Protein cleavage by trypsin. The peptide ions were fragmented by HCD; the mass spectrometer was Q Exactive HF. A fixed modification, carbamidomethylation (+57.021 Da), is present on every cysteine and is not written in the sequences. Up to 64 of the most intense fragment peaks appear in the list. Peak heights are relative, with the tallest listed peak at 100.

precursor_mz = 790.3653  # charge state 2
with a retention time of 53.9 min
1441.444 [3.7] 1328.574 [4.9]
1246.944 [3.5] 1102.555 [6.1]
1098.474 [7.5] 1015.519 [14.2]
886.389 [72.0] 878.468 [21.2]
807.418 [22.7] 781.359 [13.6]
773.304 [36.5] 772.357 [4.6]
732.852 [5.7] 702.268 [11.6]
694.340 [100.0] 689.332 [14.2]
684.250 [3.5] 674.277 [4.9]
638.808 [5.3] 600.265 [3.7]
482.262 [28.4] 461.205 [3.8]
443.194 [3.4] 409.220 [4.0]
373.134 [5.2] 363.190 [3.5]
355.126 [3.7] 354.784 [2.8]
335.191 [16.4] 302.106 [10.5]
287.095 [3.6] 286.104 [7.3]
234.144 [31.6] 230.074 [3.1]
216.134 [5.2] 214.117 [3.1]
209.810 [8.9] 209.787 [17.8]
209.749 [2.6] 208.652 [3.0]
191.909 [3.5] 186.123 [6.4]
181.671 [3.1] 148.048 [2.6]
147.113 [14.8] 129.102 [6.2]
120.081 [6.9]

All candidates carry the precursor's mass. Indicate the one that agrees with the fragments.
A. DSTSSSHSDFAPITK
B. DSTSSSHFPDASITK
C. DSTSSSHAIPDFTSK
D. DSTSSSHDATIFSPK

Answer: C, DSTSSSHAIPDFTSK.

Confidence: secure
Marked peaks: 694.34 -> y6, 886.39 -> b9, 773.30 -> b8, 234.14 -> y2, 482.26 -> y4, 807.42 -> y7, 878.47 -> y8, 335.19 -> y3, 147.11 -> y1, 1015.52 -> y9, 689.33 -> y13^2, 781.36 -> precursor-H2O^2, 702.27 -> b7, 1098.47 -> b11, 286.10 -> b3-H2O, 120.08 -> imm. F, 129.10 -> y1-H2O, 1102.56 -> y10, 732.85 -> y14^2, 638.81 -> y12^2, 373.13 -> b4-H2O, 216.13 -> y2-H2O, 1328.57 -> b13-H2O, 674.28 -> a7, 409.22 -> int SHAI, 461.21 -> int PDFT, 684.25 -> b7-H2O